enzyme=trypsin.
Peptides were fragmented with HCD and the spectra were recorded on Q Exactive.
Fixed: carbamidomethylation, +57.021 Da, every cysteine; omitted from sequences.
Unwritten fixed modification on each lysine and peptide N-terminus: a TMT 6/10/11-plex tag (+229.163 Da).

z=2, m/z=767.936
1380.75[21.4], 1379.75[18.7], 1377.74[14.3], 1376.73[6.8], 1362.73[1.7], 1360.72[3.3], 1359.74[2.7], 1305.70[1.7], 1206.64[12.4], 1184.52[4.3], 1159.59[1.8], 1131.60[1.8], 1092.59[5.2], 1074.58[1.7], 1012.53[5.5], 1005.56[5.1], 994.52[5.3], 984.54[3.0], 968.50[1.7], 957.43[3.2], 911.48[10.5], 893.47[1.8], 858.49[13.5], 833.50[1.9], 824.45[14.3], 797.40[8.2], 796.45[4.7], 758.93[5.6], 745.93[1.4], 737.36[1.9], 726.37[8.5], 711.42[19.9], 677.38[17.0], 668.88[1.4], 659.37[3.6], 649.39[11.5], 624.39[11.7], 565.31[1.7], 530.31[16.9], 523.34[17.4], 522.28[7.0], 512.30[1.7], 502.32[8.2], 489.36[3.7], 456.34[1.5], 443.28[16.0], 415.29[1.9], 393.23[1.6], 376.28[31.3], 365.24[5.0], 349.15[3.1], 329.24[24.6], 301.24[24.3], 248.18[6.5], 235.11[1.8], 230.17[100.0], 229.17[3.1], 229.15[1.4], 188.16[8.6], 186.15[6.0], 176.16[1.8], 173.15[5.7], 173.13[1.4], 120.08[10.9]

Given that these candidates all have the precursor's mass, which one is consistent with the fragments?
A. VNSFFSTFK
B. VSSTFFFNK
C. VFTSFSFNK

A. Tally of matched b and y ions: 16 for A, 4 for B and 4 for C.

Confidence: 0.99
Annotated peaks:
- F immonium, 120.08
- intact tag, 230.17
- internal SF, 235.11
- a(1), 301.24
- b(1), 329.24
- internal NSF, 349.15
- y(1), 376.28
- a(2), 415.29
- b(2), 443.28
- a(3), 502.32
- b(3)-H2O, 512.30
- y(2), 523.34
- b(3), 530.31
- y(3), 624.39
- a(4), 649.39
- b(4)-H2O, 659.37
- b(4), 677.38
- y(4), 711.42
- parent-H2O^2+, 758.93
- a(5), 796.45
- b(5), 824.45
- y(5), 858.49
- b(6)-H2O, 893.47
- b(6), 911.48
- a(7), 984.54
- b(7)-H2O, 994.52
- y(6), 1005.56
- b(7), 1012.53
- y(7)-H2O, 1074.58
- y(7), 1092.59
- a(8), 1131.60
- b(8), 1159.59
- y(8), 1206.64